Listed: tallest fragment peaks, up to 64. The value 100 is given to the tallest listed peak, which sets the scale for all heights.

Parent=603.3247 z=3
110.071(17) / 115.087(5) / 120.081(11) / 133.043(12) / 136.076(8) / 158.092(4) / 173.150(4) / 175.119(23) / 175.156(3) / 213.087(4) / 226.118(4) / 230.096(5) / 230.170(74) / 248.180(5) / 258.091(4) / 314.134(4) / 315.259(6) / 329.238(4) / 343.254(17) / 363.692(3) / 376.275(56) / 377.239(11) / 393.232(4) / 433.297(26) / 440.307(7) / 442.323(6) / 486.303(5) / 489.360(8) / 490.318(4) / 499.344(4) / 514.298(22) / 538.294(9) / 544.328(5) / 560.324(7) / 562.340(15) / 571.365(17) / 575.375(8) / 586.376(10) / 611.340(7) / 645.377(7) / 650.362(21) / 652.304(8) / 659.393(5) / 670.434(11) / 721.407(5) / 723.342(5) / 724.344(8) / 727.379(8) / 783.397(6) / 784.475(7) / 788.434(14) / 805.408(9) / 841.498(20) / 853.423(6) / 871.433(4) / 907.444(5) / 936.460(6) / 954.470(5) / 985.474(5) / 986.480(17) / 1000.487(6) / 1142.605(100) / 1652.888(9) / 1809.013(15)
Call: [+229.1629]-TQTVELPC[+57.0215]PPPSPR, probability 90%
Molecular formula: C76[13C]4H131N20[15N]O24S
Theoretical neutral mass: 1806.9501 Da
Precursor mass error: +1.2 ppm
Explained intensity: 22%
Cleavages seen: 6 of 13
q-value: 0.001
Protein's organism: Homo sapiens
Precursor neutral mass: 1806.952 Da
Interpreted peaks: imm. C(cam) 133.043, y1-NH3 158.092, y1 175.119, whole tag 230.170, b3 560.324, y6 650.362, b4 659.393, b5 788.434, y8 907.444

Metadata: The sample material stems from Homo sapiens. The protein sample was treated with trypsin for digestion. Acquisition instrument: Q Exactive HF-X. Charge deconvolution was applied to those fragments whose charge was readable.